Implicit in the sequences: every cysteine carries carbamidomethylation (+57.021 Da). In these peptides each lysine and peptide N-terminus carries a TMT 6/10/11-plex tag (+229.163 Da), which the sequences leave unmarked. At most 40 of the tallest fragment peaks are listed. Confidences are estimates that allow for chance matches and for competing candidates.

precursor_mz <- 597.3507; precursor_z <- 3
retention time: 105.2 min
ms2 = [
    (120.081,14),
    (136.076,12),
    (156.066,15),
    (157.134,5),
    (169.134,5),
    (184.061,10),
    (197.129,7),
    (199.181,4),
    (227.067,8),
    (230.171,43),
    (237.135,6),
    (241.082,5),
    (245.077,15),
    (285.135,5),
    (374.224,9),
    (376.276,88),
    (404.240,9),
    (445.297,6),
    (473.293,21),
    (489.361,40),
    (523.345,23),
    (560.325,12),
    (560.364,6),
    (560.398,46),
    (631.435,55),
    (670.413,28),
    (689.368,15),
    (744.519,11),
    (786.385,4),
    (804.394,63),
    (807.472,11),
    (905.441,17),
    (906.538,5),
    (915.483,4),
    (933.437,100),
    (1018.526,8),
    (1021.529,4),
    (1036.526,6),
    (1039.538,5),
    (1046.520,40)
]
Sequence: GSVSEDELIAAIK (99%)
Mods: only the fixed ones | Formula: C73[13C]8H138N16[15N]2O26 | Error: +3.6 ppm | Explained intensity: 76% | Cleavages seen: 11 of 12 | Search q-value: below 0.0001 | Species: Mus musculus | Measured neutral mass: 1789.030 Da | Residues whose order the peaks leave open: G1-S2
Marked peaks: 227.067 -> ED-H2O internal; 230.171 -> cleaved tag; 245.077 -> ED internal; 374.224 -> b2; 376.276 -> y1; 445.297 -> a3; 473.293 -> b3; 489.361 -> y2; 560.325 -> b4; 560.398 -> y3; 631.435 -> y4; 689.368 -> b5; 744.519 -> y5; 786.385 -> b6-H2O; 804.394 -> b6; 905.441 -> a7; 933.437 -> b7; 1018.526 -> a8; 1046.520 -> b8

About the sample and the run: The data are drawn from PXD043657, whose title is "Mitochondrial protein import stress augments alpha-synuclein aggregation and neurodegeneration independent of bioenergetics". Origin (species): Mus musculus. Recorded for this sample: material: spinal cord, Triton X-100 insoluble fraction; extract: 0.5% Triton X-100 insoluble fraction. Peptides were produced with trypsin as the protease. The measurements were made on Orbitrap Fusion Lumos.